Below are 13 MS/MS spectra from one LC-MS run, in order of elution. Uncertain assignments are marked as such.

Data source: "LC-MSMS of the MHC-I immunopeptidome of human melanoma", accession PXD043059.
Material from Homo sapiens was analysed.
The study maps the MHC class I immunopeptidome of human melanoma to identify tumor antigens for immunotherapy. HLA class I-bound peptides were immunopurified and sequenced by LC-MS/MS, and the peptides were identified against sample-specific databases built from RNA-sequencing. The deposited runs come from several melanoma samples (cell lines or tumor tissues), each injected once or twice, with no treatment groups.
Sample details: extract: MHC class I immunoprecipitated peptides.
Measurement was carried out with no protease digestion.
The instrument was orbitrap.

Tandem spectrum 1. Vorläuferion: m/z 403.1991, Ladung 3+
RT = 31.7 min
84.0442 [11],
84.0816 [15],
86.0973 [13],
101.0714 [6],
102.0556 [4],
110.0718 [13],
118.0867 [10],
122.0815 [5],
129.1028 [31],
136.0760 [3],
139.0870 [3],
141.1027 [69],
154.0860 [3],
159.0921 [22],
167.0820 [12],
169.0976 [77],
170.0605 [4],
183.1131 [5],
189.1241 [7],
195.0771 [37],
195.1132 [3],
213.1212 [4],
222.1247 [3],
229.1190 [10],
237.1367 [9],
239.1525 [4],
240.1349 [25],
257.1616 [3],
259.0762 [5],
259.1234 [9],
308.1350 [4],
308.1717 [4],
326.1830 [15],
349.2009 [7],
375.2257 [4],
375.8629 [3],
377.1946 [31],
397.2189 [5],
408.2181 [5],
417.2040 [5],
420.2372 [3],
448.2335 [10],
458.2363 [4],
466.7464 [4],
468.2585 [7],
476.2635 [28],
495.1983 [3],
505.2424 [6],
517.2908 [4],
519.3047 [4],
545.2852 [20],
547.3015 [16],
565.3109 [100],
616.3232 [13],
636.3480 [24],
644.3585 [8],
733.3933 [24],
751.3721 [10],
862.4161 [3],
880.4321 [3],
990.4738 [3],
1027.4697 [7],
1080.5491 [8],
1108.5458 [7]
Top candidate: QM[Oxidation]WDKQKEV, probability 90%
Bond coverage: 3 of 8
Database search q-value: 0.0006
Peak labels: 84.0442 [imm(E-H2O)], 84.0816 [imm(K-NH3)], 101.0714 [a1], 102.0556 [imm(E)], 118.0867 [y1], 159.0921 [imm(W)], 229.1190 [y2-H2O], 259.0762 [b2-NH3], 375.2257 [y3], 458.2363 [y7-NH3 2+], 466.7464 [y7 2+]

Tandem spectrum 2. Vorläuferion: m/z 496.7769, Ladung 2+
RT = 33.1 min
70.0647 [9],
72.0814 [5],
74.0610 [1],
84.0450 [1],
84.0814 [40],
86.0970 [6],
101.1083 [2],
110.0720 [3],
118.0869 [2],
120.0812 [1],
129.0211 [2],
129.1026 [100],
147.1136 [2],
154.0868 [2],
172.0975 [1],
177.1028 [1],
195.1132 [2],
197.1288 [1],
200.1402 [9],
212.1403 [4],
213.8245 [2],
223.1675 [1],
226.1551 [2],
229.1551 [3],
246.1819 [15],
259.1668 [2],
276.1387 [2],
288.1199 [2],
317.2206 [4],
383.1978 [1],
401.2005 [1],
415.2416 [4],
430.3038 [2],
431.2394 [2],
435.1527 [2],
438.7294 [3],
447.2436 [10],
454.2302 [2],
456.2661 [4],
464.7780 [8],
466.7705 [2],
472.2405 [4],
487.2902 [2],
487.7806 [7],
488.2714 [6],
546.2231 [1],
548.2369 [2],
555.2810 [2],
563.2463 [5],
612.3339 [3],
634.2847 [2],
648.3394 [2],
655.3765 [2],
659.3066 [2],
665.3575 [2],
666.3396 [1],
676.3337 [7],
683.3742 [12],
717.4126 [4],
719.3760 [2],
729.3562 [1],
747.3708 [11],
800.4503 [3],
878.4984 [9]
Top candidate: KM[Oxidation]SAELAKV, probability 99%
Bond coverage: 5 of 8
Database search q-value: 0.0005
Peak labels: 72.0814 [imm(V)], 84.0450 [imm(E-H2O)], 84.0814 [imm(K-NH3)], 86.0970 [imm(L/I)], 101.1083 [a1], 118.0869 [y1], 212.1403 [b2-CH4SO], 229.1551 [y2-NH3], 246.1819 [y2], 276.1387 [b2], 288.1199 [int SAE], 317.2206 [y3], 430.3038 [y4], 435.1527 [int M[Oxidation]SAE], 464.7780 [precursor-CH4SO 2+], 488.2714 [precursor-NH3 2+], 546.2231 [b5-NH3], 563.2463 [b5], 612.3339 [b6-CH4SO], 648.3394 [a6], 659.3066 [b6-NH3], 676.3337 [b6], 683.3742 [b7-CH4SO], 717.4126 [y7], 719.3760 [a7], 729.3562 [b7-H2O], 747.3708 [b7], 800.4503 [y8-CH4SO]

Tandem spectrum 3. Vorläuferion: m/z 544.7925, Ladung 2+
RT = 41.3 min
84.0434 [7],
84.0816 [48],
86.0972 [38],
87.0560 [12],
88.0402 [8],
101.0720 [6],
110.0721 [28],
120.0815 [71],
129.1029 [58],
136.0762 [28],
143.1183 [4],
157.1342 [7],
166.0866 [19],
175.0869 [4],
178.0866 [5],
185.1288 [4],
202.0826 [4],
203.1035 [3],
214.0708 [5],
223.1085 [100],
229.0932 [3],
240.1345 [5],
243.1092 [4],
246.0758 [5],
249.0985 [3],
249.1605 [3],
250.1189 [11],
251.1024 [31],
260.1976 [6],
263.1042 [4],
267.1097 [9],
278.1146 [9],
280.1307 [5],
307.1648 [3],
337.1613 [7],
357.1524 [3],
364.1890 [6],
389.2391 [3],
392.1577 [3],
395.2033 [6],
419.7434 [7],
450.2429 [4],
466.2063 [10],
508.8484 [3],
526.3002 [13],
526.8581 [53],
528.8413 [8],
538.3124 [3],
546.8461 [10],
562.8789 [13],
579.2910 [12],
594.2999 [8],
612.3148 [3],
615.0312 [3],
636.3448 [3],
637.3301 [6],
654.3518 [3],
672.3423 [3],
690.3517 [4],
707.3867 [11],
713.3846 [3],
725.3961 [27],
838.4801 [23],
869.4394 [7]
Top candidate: SYLAQHEKI, probability 99%
Bond coverage: 6 of 8
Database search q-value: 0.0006
Peak labels: 84.0434 [imm(E-H2O)], 84.0816 [imm(K-NH3)], 86.0972 [imm(L/I)], 101.0720 [imm(Q)], 110.0721 [imm(H)], 136.0762 [imm(Y)], 157.1342 [int LA-CO], 185.1288 [int LA], 223.1085 [a2], 249.0985 [int HE-H2O], 251.1024 [b2], 260.1976 [y2], 267.1097 [int HE], 337.1613 [int AQH], 364.1890 [b3], 389.2391 [y3], 395.2033 [int HEK], 419.7434 [y7 2+], 466.2063 [int AQHE], 526.3002 [y4], 636.3448 [y5-H2O], 637.3301 [y5-NH3], 654.3518 [y5], 707.3867 [y6-H2O], 725.3961 [y6], 838.4801 [y7]

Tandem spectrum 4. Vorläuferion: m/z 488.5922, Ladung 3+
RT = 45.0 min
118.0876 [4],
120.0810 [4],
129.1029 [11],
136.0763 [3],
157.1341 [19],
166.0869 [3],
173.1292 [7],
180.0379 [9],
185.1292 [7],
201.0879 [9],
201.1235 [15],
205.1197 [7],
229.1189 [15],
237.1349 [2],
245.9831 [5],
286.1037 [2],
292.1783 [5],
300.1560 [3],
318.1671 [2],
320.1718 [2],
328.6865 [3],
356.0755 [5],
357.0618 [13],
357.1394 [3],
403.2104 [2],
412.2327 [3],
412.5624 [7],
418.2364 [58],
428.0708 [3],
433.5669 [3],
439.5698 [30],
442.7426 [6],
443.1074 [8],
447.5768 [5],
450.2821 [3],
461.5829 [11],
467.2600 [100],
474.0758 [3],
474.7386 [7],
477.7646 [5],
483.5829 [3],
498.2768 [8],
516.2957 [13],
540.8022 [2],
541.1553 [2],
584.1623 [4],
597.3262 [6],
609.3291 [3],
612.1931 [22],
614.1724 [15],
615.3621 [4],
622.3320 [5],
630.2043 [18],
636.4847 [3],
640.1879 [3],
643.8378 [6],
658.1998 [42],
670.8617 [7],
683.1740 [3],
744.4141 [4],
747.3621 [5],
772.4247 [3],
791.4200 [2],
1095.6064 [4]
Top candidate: RYM[Oxidation]PREVPPRF, probability 90%
Bond coverage: 5 of 10
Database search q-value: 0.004
Peak labels: 120.0810 [imm(F)], 136.0763 [imm(Y)], 166.0869 [y1], 292.1783 [a2], 320.1718 [b2], 403.2104 [b3-CH4SO], 467.2600 [precursor-CH4SO 3+], 474.7386 [b7 2+], 516.2957 [y4], 615.3621 [y5], 744.4141 [y6]

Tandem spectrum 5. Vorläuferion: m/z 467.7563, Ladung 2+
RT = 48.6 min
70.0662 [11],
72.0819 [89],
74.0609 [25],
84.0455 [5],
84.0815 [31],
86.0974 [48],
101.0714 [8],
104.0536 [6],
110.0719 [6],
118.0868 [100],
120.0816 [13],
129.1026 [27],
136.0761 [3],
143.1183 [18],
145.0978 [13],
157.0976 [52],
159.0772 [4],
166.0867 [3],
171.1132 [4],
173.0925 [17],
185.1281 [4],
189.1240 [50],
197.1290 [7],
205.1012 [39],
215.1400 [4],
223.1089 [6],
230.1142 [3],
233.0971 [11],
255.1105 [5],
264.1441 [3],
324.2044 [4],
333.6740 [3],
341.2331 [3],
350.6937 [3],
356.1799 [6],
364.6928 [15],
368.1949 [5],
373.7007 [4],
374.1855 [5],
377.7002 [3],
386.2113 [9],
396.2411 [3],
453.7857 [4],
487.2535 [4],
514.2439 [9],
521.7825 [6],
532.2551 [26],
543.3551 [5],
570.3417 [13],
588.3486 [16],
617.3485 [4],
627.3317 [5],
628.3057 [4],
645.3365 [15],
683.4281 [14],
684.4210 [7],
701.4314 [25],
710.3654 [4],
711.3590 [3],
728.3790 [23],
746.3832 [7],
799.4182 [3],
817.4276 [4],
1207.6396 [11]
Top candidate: KMNGTLTAV, probability 99%
Bond coverage: 5 of 8
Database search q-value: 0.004
Peak labels: 72.0819 [imm(V)], 74.0609 [imm(T)], 84.0815 [imm(K-NH3)], 86.0974 [imm(L/I)], 104.0536 [imm(M)], 118.0868 [y1], 145.0978 [int TA-CO], 159.0772 [int GT], 171.1132 [y2-H2O], 173.0925 [int TA], 189.1240 [y2], 197.1290 [int TL-H2O], 215.1400 [int TL], 356.1799 [b3-H2O], 364.6928 [b7-H2O 2+], 373.7007 [b7 2+], 374.1855 [b3], 514.2439 [b5-H2O], 532.2551 [b5], 617.3485 [a6], 627.3317 [b6-H2O], 628.3057 [b6-NH3], 645.3365 [b6], 728.3790 [b7-H2O], 746.3832 [b7], 799.4182 [b8-H2O], 817.4276 [b8]

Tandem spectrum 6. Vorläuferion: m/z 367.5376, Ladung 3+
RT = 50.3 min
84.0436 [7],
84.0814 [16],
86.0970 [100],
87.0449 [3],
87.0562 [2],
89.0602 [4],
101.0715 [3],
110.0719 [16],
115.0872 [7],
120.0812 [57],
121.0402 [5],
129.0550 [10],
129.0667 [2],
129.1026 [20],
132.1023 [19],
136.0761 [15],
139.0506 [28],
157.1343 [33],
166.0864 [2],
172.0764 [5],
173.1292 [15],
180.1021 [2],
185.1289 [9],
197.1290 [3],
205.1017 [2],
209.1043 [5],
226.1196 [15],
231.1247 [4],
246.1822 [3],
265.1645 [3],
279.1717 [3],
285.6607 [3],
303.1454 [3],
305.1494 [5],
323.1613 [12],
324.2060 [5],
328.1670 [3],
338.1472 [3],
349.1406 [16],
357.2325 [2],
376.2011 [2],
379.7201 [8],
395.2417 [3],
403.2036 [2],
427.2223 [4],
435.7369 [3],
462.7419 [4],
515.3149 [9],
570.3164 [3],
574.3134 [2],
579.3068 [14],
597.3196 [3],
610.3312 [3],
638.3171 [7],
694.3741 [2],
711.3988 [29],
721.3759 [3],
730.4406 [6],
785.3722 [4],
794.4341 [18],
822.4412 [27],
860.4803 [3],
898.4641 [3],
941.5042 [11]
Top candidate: ALM[Oxidation]KHPQFL, probability 99%
Bond coverage: 5 of 8
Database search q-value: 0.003
Peak labels: 84.0436 [imm(Q-NH3)], 84.0814 [imm(K-NH3)], 86.0970 [imm(L/I)], 101.0715 [imm(Q)], 110.0719 [imm(H)], 120.0812 [imm(F)], 132.1023 [y1], 157.1343 [a2], 185.1289 [b2], 226.1196 [int PQ], 279.1717 [y2], 403.2036 [b7-NH3 2+], 579.3068 [b5-H2O], 597.3196 [b5], 694.3741 [b6]

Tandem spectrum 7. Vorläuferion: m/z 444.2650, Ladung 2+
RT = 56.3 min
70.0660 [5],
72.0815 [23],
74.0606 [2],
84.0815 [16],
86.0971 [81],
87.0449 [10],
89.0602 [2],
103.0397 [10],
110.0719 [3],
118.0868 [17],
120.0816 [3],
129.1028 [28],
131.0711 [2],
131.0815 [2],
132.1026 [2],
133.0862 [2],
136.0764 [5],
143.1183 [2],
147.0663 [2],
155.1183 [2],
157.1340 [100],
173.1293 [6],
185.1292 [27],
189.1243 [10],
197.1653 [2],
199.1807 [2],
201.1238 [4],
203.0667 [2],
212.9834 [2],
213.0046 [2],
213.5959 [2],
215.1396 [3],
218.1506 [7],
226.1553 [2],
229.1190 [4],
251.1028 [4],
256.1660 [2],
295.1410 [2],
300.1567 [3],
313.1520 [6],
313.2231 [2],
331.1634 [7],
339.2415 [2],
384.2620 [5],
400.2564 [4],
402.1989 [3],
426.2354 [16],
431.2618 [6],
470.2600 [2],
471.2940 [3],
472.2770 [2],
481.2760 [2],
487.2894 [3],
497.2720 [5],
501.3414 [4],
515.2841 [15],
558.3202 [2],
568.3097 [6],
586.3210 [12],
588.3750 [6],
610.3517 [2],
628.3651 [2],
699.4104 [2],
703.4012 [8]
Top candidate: ALDSKLAGI, probability 70%; ALKSADIGI, probability 25%
More than one peptide fits the precursor and some of the fragments.
Peak labels, taking the likeliest candidate: 84.0815 [imm(K-NH3)], 86.0971 [imm(L/I)], 132.1026 [y1], 157.1340 [a2], 185.1292 [b2], 189.1243 [y2], 201.1238 [int LD-CO], 203.0667 [int DS], 229.1190 [int LD], 300.1567 [b3], 313.1520 [int DSK-H2O], 313.2231 [int KLA], 331.1634 [int DSK], 400.2564 [int SKLA], 487.2894 [a5], 497.2720 [b5-H2O], 501.3414 [y5], 515.2841 [b5], 588.3750 [y6], 628.3651 [b6], 699.4104 [b7], 703.4012 [y7]

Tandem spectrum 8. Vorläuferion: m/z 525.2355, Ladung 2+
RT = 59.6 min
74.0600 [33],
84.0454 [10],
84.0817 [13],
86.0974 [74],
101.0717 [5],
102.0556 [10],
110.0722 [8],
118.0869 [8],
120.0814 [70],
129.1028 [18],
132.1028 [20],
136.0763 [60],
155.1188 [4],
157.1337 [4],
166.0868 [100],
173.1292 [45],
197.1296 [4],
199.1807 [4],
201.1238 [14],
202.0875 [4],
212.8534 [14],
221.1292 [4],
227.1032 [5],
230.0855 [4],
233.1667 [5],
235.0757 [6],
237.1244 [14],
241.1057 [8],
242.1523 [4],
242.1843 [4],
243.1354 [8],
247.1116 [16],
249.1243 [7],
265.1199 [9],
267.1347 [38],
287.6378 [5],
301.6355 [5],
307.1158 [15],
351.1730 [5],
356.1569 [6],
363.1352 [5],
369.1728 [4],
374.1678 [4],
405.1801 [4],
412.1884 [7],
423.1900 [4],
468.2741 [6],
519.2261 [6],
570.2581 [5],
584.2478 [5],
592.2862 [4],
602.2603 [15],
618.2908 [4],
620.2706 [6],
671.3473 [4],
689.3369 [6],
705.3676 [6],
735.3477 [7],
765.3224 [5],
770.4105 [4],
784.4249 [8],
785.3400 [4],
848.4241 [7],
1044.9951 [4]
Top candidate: VM[Oxidation]SQGTYTF, probability 99%
Bond coverage: 5 of 8
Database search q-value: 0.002
Peak labels: 74.0600 [imm(T)], 84.0454 [imm(Q-NH3)], 101.0717 [imm(Q)], 120.0814 [imm(F)], 136.0763 [imm(Y)], 166.0868 [y1], 235.0757 [int M[Oxidation]S], 237.1244 [int TY-CO], 247.1116 [b2], 249.1243 [y2-H2O], 265.1199 [int TY], 267.1347 [y2], 363.1352 [int M[Oxidation]SQ], 374.1678 [int SQGT], 412.1884 [y3-H2O], 423.1900 [int GTYT], 519.2261 [b5], 570.2581 [y5-H2O], 602.2603 [b6-H2O], 620.2706 [b6], 765.3224 [b7-H2O]

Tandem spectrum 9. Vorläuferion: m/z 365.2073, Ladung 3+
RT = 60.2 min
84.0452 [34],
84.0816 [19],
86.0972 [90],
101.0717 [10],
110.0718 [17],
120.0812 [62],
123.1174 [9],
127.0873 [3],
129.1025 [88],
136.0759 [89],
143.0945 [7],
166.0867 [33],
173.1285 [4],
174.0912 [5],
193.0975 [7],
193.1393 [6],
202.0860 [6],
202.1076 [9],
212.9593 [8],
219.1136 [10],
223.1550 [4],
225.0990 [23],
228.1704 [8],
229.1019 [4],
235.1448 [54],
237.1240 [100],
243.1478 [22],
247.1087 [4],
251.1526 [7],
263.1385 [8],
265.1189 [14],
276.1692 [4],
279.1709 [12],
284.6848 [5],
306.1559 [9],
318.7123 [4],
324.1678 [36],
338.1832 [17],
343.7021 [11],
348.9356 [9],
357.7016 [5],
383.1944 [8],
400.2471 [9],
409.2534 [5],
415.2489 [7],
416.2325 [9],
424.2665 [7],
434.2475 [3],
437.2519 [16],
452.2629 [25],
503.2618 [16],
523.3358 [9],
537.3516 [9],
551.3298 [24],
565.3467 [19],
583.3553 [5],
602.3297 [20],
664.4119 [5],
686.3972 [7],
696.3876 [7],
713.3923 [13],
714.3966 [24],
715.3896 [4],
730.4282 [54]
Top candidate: TYVKVSHIF, probability 99%
Bond coverage: 7 of 8
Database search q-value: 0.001
Peak labels: 84.0816 [imm(K-NH3)], 86.0972 [imm(L/I)], 110.0718 [imm(H)], 120.0812 [imm(F)], 136.0759 [imm(Y)], 166.0867 [y1], 223.1550 [int HI-CO], 225.0990 [int SH], 228.1704 [int VK], 235.1448 [int YV-CO], 237.1240 [a2], 247.1087 [b2-H2O], 251.1526 [int HI], 263.1385 [int YV], 265.1189 [b2], 279.1709 [y2], 306.1559 [int VSH-H2O], 324.1678 [int VSH], 338.1832 [int SHI], 415.2489 [y7 2+], 416.2325 [y3], 437.2519 [int VSHI], 452.2629 [int KVSH], 503.2618 [y4], 602.3297 [y5], 713.3923 [y6-NH3], 730.4282 [y6]

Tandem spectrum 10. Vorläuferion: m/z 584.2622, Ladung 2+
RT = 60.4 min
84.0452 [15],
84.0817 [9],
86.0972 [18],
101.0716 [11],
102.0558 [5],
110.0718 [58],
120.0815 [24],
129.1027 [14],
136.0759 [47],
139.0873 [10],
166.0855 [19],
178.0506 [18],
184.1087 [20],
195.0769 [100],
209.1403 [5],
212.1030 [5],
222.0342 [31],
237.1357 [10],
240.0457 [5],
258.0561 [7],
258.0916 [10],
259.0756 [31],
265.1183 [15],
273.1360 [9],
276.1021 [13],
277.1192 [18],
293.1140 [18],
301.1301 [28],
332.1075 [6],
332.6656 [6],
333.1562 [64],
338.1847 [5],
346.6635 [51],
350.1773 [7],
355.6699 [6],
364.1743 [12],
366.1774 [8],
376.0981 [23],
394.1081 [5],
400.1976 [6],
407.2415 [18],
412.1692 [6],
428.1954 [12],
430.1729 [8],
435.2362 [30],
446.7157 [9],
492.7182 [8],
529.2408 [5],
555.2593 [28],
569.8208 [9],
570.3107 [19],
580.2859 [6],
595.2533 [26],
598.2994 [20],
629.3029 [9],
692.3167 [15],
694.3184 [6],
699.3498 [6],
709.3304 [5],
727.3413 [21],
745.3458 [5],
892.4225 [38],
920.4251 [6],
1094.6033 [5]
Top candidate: QM[Oxidation]PTVHYEF, probability 99%
Bond coverage: 5 of 8
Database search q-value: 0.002
Peak labels: 84.0452 [imm(E-H2O)], 101.0716 [a1], 102.0558 [imm(E)], 110.0718 [imm(H)], 120.0815 [imm(F)], 136.0759 [imm(Y)], 166.0855 [y1], 212.1030 [b2-CH4SO], 258.0916 [b2-H2O], 259.0756 [b2-NH3], 276.1021 [b2], 277.1192 [y2-H2O], 338.1847 [int TVH], 346.6635 [b6-H2O 2+], 355.6699 [b6 2+], 400.1976 [int VHY], 428.1954 [b7-H2O 2+], 430.1729 [int HYE], 435.2362 [int PTVH], 446.7157 [y7 2+], 492.7182 [b8-H2O 2+], 529.2408 [int VHYE], 555.2593 [b5-H2O], 595.2533 [y4], 598.2994 [int PTVHY], 692.3167 [b6-H2O], 694.3184 [y5], 727.3413 [int PTVHYE], 892.4225 [y7]

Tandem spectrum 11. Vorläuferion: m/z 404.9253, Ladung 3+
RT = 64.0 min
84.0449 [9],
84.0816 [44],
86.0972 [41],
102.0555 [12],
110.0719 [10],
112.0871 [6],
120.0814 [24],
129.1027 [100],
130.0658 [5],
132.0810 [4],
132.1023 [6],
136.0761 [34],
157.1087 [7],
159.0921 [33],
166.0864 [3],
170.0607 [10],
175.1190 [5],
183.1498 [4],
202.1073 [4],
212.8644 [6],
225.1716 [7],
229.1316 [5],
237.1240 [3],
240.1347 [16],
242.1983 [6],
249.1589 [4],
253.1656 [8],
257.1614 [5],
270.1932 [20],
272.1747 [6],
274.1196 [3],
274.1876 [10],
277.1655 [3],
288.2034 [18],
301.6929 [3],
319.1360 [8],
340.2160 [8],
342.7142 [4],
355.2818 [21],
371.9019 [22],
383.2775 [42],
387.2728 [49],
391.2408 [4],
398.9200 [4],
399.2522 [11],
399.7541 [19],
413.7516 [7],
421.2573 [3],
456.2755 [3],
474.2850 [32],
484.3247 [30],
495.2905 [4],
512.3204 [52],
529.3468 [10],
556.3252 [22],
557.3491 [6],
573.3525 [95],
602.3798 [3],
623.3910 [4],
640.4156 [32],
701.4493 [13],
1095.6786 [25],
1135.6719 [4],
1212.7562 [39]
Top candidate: RLLEKWIRV, probability 99%
Bond coverage: 7 of 8
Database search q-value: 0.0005
Peak labels: 84.0449 [imm(E-H2O)], 84.0816 [imm(K-NH3)], 86.0972 [imm(L/I)], 102.0555 [imm(E)], 112.0871 [imm(R-NH3)], 159.0921 [imm(W)], 242.1983 [a2], 253.1656 [b2-NH3], 257.1614 [y2-NH3], 270.1932 [b2], 274.1876 [y2], 342.7142 [y5-NH3 2+], 355.2818 [a3], 383.2775 [b3], 387.2728 [y3], 398.9200 [precursor-H2O 3+], 399.2522 [precursor-NH3 3+], 413.7516 [b6 2+], 456.2755 [int WIR], 484.3247 [a4], 495.2905 [b4-NH3], 512.3204 [b4], 556.3252 [y4-NH3], 573.3525 [y4], 623.3910 [b5-NH3], 640.4156 [b5], 701.4493 [y5], 1095.6786 [b8], 1212.7562 [precursor]

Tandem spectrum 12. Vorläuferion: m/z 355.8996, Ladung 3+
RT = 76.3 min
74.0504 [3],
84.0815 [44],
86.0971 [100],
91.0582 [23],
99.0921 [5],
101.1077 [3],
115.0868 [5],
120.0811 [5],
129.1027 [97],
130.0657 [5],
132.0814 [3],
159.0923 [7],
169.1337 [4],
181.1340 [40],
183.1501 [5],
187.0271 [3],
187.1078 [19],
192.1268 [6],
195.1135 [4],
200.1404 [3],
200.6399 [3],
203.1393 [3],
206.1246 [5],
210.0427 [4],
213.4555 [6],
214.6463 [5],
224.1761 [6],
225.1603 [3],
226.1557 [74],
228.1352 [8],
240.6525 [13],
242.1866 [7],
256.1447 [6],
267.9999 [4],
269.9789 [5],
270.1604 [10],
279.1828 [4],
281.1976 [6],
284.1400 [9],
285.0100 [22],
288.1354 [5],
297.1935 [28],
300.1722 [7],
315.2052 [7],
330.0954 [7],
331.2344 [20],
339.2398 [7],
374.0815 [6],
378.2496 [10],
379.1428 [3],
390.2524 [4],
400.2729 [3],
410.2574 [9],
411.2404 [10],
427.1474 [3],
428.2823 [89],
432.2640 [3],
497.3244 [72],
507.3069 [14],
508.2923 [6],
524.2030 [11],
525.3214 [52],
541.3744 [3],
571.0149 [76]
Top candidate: KLWPLPKAL, probability 99%
Bond coverage: 5 of 8
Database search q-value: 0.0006
Peak labels: 84.0815 [imm(K-NH3)], 86.0971 [imm(L/I)], 101.1077 [a1], 159.0923 [imm(W)], 203.1393 [y2], 206.1246 [b3-NH3 2+], 214.6463 [y4 2+], 224.1761 [b2-H2O], 225.1603 [b2-NH3], 242.1866 [b2], 297.1935 [int PKA], 331.2344 [y3], 339.2398 [int LPK], 400.2729 [a3], 410.2574 [b3-H2O], 411.2404 [b3-NH3], 428.2823 [y4], 497.3244 [a4], 507.3069 [b4-H2O], 508.2923 [b4-NH3], 525.3214 [b4], 541.3744 [y5]

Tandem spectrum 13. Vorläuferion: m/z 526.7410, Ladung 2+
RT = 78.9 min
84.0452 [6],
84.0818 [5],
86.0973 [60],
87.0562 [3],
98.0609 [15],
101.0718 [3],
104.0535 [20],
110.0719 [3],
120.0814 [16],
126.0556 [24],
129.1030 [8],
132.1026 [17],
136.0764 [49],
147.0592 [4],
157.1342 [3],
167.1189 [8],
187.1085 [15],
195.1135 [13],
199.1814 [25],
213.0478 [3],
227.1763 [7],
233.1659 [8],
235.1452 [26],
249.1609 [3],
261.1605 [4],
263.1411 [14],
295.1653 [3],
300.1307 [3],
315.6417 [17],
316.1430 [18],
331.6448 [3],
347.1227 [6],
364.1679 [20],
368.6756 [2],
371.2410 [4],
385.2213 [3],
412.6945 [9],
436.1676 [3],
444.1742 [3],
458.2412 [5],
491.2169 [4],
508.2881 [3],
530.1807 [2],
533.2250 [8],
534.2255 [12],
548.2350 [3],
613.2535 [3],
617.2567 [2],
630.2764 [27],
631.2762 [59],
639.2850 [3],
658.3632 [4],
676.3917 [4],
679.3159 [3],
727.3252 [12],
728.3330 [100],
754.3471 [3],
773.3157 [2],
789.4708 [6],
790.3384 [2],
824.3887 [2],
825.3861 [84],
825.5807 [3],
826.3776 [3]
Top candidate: FLDDGNQML, probability 99%
Bond coverage: 5 of 8
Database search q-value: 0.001
Peak labels: 84.0452 [imm(Q-NH3)], 86.0973 [imm(L/I)], 87.0562 [imm(N)], 101.0718 [imm(Q)], 104.0535 [imm(M)], 120.0814 [imm(F)], 132.1026 [y1], 233.1659 [a2], 261.1605 [b2], 263.1411 [y2], 491.2169 [b4], 548.2350 [b5], 773.3157 [b7-NH3], 790.3384 [b7]